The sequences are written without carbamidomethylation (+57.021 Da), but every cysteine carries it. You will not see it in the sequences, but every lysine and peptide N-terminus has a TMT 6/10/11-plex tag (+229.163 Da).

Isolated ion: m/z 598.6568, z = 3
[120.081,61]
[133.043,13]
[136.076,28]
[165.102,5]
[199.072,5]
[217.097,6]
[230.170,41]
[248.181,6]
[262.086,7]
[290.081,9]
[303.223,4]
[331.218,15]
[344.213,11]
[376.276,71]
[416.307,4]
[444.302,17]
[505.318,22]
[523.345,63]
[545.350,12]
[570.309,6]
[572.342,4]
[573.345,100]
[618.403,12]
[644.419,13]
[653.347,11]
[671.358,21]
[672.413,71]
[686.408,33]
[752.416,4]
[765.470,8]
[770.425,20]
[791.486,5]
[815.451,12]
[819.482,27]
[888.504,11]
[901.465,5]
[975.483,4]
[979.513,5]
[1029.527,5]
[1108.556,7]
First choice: TIEVFCEYFK
Certainty: high
Runners-up: nothing close
Mods: only the fixed ones; Formula: C79[13C]8H130N14[15N]2O22S; Calculated mass: 1792.9475 Da; Error: +0.6 ppm; Backbone bonds with an ion: 9 of 9; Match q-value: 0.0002; Taxon: Homo sapiens; Observed mass: 1792.949 Da
Peak assignments: 573.345 = b3; 672.413 = b4; 376.276 = y1; 523.345 = y2; 120.081 = imm F; 230.170 = tag ion; 686.408 = y3; 136.076 = imm Y; 819.482 = b5; 444.302 = b2; 331.218 = b1; 133.043 = imm C(cam); 644.419 = a4; 545.350 = a3; 815.451 = y4; 290.081 = int. CE; 1108.556 = b7; 262.086 = int. CE-CO; 979.513 = b6; 791.486 = a5; 975.483 = y5; 416.307 = a2; 303.223 = a1

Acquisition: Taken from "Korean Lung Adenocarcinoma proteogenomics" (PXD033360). The sample was prepared from Homo sapiens. enzyme=trypsin. The instrument in this experiment was Q Exactive; ions were fragmented by HCD.